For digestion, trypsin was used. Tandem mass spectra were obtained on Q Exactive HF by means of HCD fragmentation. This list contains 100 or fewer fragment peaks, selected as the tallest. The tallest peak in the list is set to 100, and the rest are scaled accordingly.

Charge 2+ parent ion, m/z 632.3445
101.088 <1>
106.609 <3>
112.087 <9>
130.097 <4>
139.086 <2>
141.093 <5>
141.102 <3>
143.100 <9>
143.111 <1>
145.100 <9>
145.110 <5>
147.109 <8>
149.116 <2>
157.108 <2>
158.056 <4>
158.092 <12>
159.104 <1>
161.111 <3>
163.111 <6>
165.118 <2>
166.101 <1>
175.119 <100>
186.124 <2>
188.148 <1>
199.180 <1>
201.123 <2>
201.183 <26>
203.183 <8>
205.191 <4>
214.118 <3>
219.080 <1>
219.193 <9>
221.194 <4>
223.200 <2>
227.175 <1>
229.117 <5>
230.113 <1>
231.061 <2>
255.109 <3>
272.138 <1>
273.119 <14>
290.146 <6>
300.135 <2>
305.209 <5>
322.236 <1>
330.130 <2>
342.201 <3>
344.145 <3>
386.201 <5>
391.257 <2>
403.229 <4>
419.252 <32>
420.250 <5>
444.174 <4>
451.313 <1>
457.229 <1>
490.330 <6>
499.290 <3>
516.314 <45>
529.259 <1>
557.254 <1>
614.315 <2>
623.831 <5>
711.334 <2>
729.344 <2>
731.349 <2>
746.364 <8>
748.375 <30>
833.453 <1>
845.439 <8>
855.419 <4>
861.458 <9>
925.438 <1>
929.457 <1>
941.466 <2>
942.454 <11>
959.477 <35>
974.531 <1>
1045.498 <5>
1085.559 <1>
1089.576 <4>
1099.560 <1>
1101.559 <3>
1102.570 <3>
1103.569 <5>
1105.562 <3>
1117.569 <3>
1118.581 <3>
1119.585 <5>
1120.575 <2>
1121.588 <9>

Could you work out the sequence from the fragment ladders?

Since the precursor at m/z 632.3445 has charge 2+, its neutral mass is 1262.674 Da.

y-ion series, C-terminus onward, starting at 19.018 (water plus a proton):
y1 175.119: +156.101 = R
y2 290.146: +115.027 = D
y3 403.229: +113.083 = L/I
y4 516.314: +113.085 = L/I
y6 746.364: +230.050 = possibly D + D
y7 845.439: +99.075 = V
Last y ion to whole peptide (MH+): 418.24 = N with the terminal +304.21

b ions, from the N-terminus, starting at a proton (1.007):
b1 419.252: +418.245 = N with the terminal +304.21
b(n) 748.375: +329.123 = a gap of unknown composition
b(n) 861.458: +113.083 = L/I
b(n) 974.531: +113.073 = L/I
b(n) 1089.576: +115.045 = D
From the end of the b ladder to the whole peptide (MH+, less water): 156.10 = R

Reading, N- to C-terminus: [iTRAQ8plex]-NV<230.050>LLDR (unresolved stretches are given as masses). I and L are not distinguished.

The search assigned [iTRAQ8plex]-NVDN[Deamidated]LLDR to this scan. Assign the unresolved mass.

- DN[Deamidated]: calculated 230.054, observed 230.050
Total: 1262.677 Da calculated, 1262.674 Da from the precursor.

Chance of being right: 99%
Fragment ions: 112.087 imm R-NH3; 157.108 y1-H2O; 158.092 y1-NH3; 175.119 y1; 199.180 internal LL-CO; 201.123 internal N[Deamidated]L-CO; 227.175 internal LL; 229.117 internal N[Deamidated]L; 231.061 internal DN[Deamidated]; 272.138 y2-H2O; 273.119 y2-NH3; 290.146 y2; 330.130 internal VDN[Deamidated]; 342.201 internal N[Deamidated]LL; 344.145 internal DN[Deamidated]L; 386.201 y3-NH3; 391.257 a1; 403.229 y3; 419.252 b1; 457.229 internal DN[Deamidated]LL; 490.330 a2; 499.290 y4-NH3; 516.314 y4; 614.315 y5-NH3; 623.831 parent-NH3++; 729.344 y6-NH3; 731.349 b4-NH3; 746.364 y6; 748.375 b4; 845.439 y7; 861.458 b5; 974.531 b6; 1089.576 b7